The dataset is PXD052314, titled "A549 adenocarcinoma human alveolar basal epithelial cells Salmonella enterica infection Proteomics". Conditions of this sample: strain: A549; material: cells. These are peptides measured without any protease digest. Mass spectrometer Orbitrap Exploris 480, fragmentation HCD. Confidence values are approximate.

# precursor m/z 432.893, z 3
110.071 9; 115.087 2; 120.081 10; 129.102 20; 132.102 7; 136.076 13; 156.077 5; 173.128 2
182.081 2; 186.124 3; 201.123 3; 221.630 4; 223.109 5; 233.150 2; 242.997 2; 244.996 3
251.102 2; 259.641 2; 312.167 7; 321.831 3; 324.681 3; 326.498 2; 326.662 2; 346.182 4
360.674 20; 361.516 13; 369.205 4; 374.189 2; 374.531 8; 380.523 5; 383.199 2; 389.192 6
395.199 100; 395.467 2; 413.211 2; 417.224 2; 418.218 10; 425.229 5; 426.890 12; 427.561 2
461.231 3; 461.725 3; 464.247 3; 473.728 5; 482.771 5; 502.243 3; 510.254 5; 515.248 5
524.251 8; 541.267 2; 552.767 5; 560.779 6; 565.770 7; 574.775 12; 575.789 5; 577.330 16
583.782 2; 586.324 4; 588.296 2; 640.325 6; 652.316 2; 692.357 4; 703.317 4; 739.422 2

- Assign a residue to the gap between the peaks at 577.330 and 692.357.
  It works out to 115.027, which fits aspartate (D) (residue mass 115.027).

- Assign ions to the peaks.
  132.102: y(1)
233.150: y(2)
577.330: y(5)
692.357: y(6)
221.630: b(3)²⁺
360.674: b(5)²⁺
425.229: b(3)-NH3
703.317: b(5)-NH3
473.728: b(7)-NH3²⁺
524.251: b(8)-NH3²⁺
574.775: b(9)-NH3²⁺
426.890: precursor-H2O³⁺
136.076: Y immonium

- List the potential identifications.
  (ac)-SRRYDSRTTI, probability 0.99

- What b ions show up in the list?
  b3 and b5.

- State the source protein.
  Proteasome subunit alpha type-4 (PSMA4, P25789, Homo sapiens), residues 2 to 11.

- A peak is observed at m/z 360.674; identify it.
  m/z 360.674 = b(5)²⁺; the first 5 residues (SRRYD), charge 2+.